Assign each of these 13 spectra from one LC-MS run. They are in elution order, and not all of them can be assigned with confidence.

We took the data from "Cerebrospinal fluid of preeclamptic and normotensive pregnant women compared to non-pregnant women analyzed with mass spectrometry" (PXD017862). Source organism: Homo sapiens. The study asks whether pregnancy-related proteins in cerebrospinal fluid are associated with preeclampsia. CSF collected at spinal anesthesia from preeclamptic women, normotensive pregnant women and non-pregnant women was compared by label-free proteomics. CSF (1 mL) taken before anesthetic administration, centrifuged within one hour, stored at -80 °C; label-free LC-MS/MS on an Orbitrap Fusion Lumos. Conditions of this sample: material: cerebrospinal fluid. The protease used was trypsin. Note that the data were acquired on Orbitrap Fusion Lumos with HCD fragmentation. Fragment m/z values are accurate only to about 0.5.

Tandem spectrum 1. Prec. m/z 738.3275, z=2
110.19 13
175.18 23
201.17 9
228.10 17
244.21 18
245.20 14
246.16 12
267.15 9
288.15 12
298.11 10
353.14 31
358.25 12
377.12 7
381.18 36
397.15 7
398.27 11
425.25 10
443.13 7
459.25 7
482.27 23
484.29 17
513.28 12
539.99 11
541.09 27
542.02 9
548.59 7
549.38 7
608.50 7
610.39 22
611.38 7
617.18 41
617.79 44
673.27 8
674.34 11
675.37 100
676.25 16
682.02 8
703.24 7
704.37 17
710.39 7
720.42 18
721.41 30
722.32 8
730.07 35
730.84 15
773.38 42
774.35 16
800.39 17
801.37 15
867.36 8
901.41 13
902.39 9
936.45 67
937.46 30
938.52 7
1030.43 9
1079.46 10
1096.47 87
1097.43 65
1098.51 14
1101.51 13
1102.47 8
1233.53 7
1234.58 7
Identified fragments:
358.25	y3 +PNK
459.25	y4 +T
703.24	y6 +ED
800.39	y7 +P
901.41	y8 +T
1030.43	y9 +Q[+0.9840]
1101.51	y10 +A
175.18	b2 +SS
773.38	b8
244.21	y2-17
228.10	b3-18
774.35	b8+i
1102.47	y10+i
Candidate peptides:
- SSAEAQ[+0.9840]TPEDTPNK - 0.98
Chemical formula: C59H94N16O28
Explained intensity: 17%
Neutral mass: 1474.640 Da

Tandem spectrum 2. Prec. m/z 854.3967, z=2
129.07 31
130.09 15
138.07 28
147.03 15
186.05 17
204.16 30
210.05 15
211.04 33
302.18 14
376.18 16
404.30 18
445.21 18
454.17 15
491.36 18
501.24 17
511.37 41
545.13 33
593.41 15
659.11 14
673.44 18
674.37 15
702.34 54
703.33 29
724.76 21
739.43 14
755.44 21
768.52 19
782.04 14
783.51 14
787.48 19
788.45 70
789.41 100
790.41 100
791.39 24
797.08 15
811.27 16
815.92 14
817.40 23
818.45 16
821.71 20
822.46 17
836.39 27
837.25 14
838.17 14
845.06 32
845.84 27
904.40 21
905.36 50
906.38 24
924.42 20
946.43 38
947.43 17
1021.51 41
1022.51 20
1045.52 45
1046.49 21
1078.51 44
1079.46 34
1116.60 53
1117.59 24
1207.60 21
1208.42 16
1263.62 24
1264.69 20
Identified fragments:
147.03	y1 +K
376.18	y3 +KT
491.36	y4 +D
702.34	y6 +PN
817.40	y7 +D
946.43	y8 +Q[+0.9840]
1045.52	y9 +V
1116.60	y10 +A
1263.62	y11 +F
724.76	y14^2 +GGA
768.52	y15^2 +S
445.21	b6
129.07	y1-18
845.06	precursor-18^2
703.33	y6+i
947.43	y8+i
1046.49	y9+i
1117.59	y10+i
1264.69	y11+i
Candidate peptides:
- GDSGGAFAVQ[+0.9840]DPNDKTK - 0.95
Chemical formula: C71H110N20O29
Explained intensity: 30%
Neutral mass: 1706.779 Da

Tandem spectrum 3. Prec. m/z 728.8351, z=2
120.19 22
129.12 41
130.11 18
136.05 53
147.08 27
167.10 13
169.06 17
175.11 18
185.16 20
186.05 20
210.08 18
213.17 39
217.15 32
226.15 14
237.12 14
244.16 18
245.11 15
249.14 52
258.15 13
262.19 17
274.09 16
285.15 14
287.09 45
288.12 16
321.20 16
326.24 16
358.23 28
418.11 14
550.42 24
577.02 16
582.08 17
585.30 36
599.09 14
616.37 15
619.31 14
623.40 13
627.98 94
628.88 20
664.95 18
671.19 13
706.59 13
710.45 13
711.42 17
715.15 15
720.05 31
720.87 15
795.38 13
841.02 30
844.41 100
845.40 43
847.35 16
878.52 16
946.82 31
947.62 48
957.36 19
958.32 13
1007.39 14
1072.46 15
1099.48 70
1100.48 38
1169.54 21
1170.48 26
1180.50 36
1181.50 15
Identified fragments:
175.11	y1 +R
844.41	y7
957.36	y8 +L
1072.46	y9 +D
1169.54	y10 +P
585.30	y10^2
217.15	b2 +TD
710.45	b7
358.23	y3-17
720.05	precursor-18^2
845.40	y7+i
958.32	y8+i
Candidate peptides:
- TDAPDLPEENQ[+0.9840]AR - 0.60
- TDAPDLPEEN[+0.9840]QAR - 0.20
Localization is not certain.
Neutral mass: 1455.656 Da

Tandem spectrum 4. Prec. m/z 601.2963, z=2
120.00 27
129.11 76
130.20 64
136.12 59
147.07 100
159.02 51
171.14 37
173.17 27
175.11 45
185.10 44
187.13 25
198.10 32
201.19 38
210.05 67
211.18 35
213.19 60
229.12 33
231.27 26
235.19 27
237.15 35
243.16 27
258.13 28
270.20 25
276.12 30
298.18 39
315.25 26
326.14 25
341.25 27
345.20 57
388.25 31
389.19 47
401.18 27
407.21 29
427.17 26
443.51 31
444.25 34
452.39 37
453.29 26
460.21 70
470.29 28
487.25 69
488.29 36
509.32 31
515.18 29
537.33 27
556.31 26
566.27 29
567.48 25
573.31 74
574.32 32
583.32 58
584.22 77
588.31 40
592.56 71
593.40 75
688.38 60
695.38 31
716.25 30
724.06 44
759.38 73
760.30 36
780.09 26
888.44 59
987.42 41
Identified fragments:
147.07	y1 +Q
487.25	y4 +PGW
258.13	b2 +EK
315.25	b3 +G
515.18	b5 +LS
129.11	y1-18
470.29	y4-17
298.18	b3-17
592.56	precursor-18^2
159.02	imm(W)
Candidate peptides:
- EKGLSAEPGWQ - 0.25
- KEGLSAEPGWQ - 0.10
The peaks leave doubt about the order of one residue pair.
Neutral mass: 1200.578 Da

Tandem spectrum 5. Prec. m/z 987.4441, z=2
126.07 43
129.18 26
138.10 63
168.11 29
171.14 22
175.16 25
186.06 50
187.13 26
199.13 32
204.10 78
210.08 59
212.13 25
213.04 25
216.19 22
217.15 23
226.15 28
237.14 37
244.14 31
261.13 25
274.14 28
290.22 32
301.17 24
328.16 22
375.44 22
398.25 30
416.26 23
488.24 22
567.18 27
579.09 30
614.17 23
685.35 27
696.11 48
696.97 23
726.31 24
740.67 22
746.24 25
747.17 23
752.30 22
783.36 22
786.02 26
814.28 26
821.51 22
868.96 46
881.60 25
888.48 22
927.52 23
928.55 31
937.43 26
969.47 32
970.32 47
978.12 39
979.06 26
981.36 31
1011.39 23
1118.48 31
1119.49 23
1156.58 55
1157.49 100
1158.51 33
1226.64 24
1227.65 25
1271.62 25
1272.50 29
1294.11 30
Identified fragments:
261.13	y2 +NK
488.24	y4 +LN
746.24	y6 +EQ[+0.9840]
1157.49	y9 +PQW
579.09	y9^2
1272.50	y10 +D
244.14	b3 +GGE
416.26	b5 +TA
129.18	y1-18
226.15	b3-18
398.25	b5-18
614.17	b7-17
685.35	b8-17
216.19	a3
978.12	precursor-18^2
1158.51	y9+i
Candidate peptides:
- GGETAQSADPQWEQ[+0.9840]LNNK - 0.70
- GGETAQ[+0.9840]SADPQWEQLNNK - 0.10
- GGETAQSADPQ[+0.9840]WEQLNNK - 0.05
Localization is not certain.
Neutral mass: 1972.874 Da

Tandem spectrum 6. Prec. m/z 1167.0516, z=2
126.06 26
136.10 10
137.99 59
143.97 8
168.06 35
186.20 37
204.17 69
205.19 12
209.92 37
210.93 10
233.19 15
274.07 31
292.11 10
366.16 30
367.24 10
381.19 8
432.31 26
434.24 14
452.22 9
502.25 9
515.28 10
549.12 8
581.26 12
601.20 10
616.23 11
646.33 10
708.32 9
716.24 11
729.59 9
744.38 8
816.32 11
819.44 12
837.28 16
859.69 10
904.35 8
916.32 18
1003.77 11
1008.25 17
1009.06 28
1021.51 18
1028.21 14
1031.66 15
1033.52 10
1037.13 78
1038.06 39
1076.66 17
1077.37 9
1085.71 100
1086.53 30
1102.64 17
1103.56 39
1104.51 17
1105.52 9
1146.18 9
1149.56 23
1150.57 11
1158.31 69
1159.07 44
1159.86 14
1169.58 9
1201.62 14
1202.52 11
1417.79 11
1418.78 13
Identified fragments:
432.31	y3 +REK
646.33	y5 +VD
816.32	y7 +GL
1031.66	y9 +SQ
1201.62	y11 +GL
1417.79	y13 +SE
1037.13	y20^2
1085.71	y21^2 +P
744.38	b7
916.32	b9 +GD
233.19	a2
716.24	a7
1158.31	precursor-18^2
1202.52	y11+i
Candidate peptides:
- YPGPQ[+0.9840]AEGDSEGLSQGLVDREK - 0.90
Chemical formula: C98H153N27O39
Explained intensity: 30%
Neutral mass: 2332.089 Da

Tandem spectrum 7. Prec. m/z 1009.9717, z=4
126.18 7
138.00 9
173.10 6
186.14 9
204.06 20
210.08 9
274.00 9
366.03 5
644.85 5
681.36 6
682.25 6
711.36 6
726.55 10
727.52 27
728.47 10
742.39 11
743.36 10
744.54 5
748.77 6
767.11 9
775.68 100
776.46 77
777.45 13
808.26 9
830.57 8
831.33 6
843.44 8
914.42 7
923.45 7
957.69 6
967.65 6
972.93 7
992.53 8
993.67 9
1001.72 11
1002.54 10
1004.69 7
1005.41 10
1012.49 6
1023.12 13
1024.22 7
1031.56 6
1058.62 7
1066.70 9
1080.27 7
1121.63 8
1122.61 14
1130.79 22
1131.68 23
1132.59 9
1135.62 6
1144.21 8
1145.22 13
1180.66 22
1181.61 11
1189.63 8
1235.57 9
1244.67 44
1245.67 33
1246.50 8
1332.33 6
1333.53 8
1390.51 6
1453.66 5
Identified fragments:
742.39	y6
843.44	y7 +T
914.42	y8 +A
775.68	y14^2
681.36	b6
1333.53	b12
1390.51	b13 +G
1130.79	b21^2
1180.66	b22^2 +V
1244.67	b23^2 +Q
1080.27	y20-18^2
1235.57	b23-18^2
173.10	a2
Candidate peptides:
- SLPMDHPDSSQ[+0.9840]HGPPFEGQSQVQPPPSQEATPLQQEK - 0.55
- SLPMDHPDSSQHGPPFEGQSQ[+0.9840]VQPPPSQEATPLQQEK - 0.10
- SLPMDHPDSSQHGPPFEGQ[+0.9840]SQVQPPPSQEATPLQQEK - 0.05
Localization is not certain.
Neutral mass: 4035.858 Da

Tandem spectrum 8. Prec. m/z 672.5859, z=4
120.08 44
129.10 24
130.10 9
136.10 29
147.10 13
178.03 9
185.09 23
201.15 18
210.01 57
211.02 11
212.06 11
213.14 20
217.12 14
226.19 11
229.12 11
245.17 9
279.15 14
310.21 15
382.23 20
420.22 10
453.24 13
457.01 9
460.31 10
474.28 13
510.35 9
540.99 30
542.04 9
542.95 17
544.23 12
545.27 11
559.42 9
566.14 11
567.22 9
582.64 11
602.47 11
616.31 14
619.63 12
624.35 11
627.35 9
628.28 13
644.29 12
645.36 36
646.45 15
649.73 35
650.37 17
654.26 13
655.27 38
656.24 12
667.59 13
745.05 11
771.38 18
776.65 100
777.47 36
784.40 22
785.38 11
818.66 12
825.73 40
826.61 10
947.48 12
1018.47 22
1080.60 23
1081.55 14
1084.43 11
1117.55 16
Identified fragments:
147.10	y1 +K
947.48	y8
474.28	y8^2
1084.43	y9 +H
542.95	y9^2
784.40	y13^2
245.17	b2 +DE
460.31	b4 +QS
1018.47	b11
129.10	y1-18
616.31	y5-18
825.73	y14-18^2
217.12	a2
667.59	precursor-18^4
Candidate peptides:
- DEQSGGGNVSSTLLKQHLSLEPC[+57.0215]TK picked at isotope +2 - 0.70
Neutral mass: 2686.314 Da (M+2 peak)

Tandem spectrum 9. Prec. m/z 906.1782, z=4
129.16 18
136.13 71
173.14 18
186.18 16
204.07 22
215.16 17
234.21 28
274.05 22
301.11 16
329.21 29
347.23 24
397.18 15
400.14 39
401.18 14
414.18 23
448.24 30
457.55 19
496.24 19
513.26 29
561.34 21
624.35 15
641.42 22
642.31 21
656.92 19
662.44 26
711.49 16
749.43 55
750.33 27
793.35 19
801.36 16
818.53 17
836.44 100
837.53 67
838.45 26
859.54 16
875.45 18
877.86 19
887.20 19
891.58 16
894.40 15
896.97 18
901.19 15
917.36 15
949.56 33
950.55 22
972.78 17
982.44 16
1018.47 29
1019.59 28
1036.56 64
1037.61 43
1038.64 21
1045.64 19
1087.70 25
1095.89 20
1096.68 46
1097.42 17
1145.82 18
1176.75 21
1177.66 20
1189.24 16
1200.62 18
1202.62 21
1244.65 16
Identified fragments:
234.21	y2 +SK
347.23	y3 +L
448.24	y4 +T
561.34	y5 +L
662.44	y6 +T
749.43	y7 +S
836.44	y8 +S
949.56	y9 +L
1036.56	y10 +S
859.54	y16^2
1096.68	y20^2
215.16	b2 +VD
400.14	b4 +NA
513.26	b5 +L
641.42	b6 +Q
1087.70	y20-18^2
496.24	b5-17
1202.62	b23-18^2
301.11	a3
329.21	b3 or y3-18
136.13	imm(Y)
401.18	b4+i
750.33	y7+i
837.53	y8+i
950.55	y9+i
1037.61	y10+i
Candidate peptides:
- VDNALQSGNSQESVTEQ[+0.9840]DSKDSTYSLSSTLTLSK picked at isotope +1 - 0.35
- VDNALQ[+0.9840]SGN[+0.9840]SQESVTEQDSKDSTYSLSSTLTLSK - 0.10
- VDNALQ[+0.9840]SGNSQESVTEQ[+0.9840]DSKDSTYSLSSTLTLSK - 0.10
- VDN[+0.9840]ALQSGNSQESVTEQDSKDSTYSLSSTLTLSK picked at isotope +1 - 0.10
Neutral mass: 3620.684 Da (M+1 peak)

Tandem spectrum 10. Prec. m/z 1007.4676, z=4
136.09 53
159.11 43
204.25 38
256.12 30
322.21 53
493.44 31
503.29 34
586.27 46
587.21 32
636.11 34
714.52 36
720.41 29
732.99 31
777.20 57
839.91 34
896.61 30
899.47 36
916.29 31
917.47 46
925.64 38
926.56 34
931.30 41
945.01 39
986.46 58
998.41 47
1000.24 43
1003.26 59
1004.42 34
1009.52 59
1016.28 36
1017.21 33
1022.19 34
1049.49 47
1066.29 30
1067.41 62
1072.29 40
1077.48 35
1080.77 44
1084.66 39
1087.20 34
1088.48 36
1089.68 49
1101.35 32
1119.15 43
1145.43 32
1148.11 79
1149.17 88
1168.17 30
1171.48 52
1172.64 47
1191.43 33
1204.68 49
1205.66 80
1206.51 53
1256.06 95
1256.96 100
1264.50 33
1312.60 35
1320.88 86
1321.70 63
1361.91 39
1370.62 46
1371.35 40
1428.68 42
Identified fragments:
720.41	y6
777.20	y7 +G
1049.49	y10 +GSK
1264.50	y12 +SQ
1066.29	y19^2
1256.06	y22^2 +TDY
916.29	b8
322.21	y2 or b3
136.09	imm(Y)
159.11	imm(W)
Candidate peptides:
- SPHWGSTYSVSVVETDYDQYALLYSQGSKGPGEDFR picked at isotope +1 - 0.45
- SPHWGSTYSVSVVETDYDQYALLYSQ[+0.9840]GSKGPGEDFR - 0.25
- SPHWGSTYSVSVVETDYDQ[+0.9840]YALLYSQGSKGPGEDFR - 0.05
Neutral mass: 4025.841 Da (M+1 peak)

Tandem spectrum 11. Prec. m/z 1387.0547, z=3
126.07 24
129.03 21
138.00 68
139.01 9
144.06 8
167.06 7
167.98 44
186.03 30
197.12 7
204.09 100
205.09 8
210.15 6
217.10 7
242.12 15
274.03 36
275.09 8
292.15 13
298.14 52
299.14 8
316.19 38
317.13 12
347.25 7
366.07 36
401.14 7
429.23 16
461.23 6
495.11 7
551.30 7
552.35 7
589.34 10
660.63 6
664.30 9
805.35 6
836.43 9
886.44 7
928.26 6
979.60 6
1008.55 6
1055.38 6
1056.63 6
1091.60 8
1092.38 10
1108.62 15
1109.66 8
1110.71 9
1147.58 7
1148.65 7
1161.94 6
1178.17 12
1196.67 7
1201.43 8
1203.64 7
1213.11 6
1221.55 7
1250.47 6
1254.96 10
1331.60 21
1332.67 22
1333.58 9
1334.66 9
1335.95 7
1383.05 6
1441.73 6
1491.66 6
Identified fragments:
347.25	y3 +SLK
589.34	y5 +EL
805.35	y7 +SE
1147.58	y11
1331.60	y13 +PS
1491.66	y14 +C[+57.0215]
217.10	b2 +DT
316.19	b3 +V
429.23	b4 +I
979.60	b9
1108.62	b10 +E
129.03	y1-18
242.12	y2-18
886.44	y8-18
298.14	b3-18
1091.60	b10-17
1109.66	b10+i
Candidate peptides:
- DTVIKPLLVEPEGLEKETTFNSLLC[+57.0215]PSGGEVSEELSLK picked at isotope +1 - 0.85
Chemical formula: C183H301N43O64S
Explained intensity: 28%
Neutral mass: 4158.142 Da (M+1 peak)

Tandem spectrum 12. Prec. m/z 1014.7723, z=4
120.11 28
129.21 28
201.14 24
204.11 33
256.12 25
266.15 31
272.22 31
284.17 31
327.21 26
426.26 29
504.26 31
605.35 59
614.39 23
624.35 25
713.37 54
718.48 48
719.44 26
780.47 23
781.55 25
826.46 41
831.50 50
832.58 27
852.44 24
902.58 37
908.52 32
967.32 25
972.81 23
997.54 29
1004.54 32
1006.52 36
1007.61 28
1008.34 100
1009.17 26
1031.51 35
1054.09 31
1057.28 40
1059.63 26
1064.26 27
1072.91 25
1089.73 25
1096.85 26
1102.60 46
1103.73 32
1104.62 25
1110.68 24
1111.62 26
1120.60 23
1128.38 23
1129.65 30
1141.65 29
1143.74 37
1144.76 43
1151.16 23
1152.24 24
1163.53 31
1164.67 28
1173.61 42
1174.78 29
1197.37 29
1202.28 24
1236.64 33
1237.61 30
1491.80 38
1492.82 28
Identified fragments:
504.26	y4
605.35	y5 +T
718.48	y6 +L
831.50	y7 +L
902.58	y8 +A
1031.51	y9 +E
1102.60	y10 +A
1173.61	y11 +A
256.12	b3 +ALA
327.21	b4 +A
426.26	b5 +V
781.55	b8 +LLQ[+0.9840]
852.44	b9 +A
1236.64	b12 +LDR
1491.80	b15 +PAS
1141.65	y22-18^2
719.44	y6+i
832.58	y7+i
1103.73	y10+i
1174.78	y11+i
1237.61	b12+i
1492.82	b15+i
Candidate peptides:
- ALAAVLLQ[+0.9840]ALDRPASPPAPSGSQQ[+0.9840]GPEEEAAEALLTETVR - 0.30
- ALAAVLLQ[+0.9840]ALDRPASPPAPSGSQ[+0.9840]QGPEEEAAEALLTETVR - 0.30
- ALAAVLLQ[+0.9840]ALDR[+0.9840]PASPPAPSGSQQGPEEEAAEALLTETVR - 0.20
Localization is not certain.
Neutral mass: 4055.060 Da

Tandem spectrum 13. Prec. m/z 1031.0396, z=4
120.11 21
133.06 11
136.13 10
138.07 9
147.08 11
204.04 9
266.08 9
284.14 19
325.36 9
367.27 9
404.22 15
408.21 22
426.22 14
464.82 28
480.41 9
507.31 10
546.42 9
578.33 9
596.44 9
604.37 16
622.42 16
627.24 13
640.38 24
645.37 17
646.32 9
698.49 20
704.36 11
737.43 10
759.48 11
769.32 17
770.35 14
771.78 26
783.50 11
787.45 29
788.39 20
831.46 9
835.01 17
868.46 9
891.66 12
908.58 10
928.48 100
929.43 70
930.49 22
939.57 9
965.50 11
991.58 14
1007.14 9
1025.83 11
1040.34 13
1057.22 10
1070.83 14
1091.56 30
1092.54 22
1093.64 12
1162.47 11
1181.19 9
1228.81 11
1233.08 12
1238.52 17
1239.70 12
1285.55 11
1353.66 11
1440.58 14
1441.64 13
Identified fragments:
147.08	y1 +K
404.22	y3 +AW
604.37	y5 +TV
831.46	y8 +GAV
928.48	y9 +P
464.82	y9^2
1091.56	y10 +Y
546.42	y10^2
1238.52	y11 +F
1353.66	y12 +D
1440.58	y13 +S
991.58	y18^2
426.22	b5
640.38	b7 +TL
787.45	b8 +F
1070.83	b21^2
408.21	b5-18
622.42	b7-18
769.32	b8-18
120.11	imm(F)
136.13	imm(Y)
929.43	y9+i
1092.54	y10+i
1239.70	y11+i
1441.64	y13+i
Candidate peptides:
- AAPSVTLFPPSSEELQANKATLVCLISDFYPGAVTVAWK - 0.90
Chemical formula: C190H294N44O56S
Explained intensity: 54%
Neutral mass: 4120.129 Da